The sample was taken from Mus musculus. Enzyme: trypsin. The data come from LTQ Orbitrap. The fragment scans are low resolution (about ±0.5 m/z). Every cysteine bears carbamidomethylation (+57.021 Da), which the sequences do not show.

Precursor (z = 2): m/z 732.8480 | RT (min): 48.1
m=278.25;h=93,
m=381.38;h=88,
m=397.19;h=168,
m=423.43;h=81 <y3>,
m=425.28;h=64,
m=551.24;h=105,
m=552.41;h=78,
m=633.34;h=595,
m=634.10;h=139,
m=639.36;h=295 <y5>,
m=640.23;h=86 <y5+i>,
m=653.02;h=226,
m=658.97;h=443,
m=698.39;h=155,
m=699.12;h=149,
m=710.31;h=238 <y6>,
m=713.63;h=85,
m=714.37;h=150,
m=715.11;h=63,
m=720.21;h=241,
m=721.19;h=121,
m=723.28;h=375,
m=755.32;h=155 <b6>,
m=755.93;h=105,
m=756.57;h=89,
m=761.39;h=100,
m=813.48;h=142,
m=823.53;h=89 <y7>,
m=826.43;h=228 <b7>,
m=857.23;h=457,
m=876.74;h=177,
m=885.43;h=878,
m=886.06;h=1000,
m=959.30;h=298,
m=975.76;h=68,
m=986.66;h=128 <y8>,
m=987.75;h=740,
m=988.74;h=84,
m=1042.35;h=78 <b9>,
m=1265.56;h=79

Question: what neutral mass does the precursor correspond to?
1463.681 Da, calculated as (m/z − 1.00728) × 2.

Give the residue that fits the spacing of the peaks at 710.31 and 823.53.
The residue matching the gap of 113.22 is leucine or isoleucine (L/I), residue mass 113.08.

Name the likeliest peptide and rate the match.
MFAEYLASENQR[+6.0201] (high, 99%)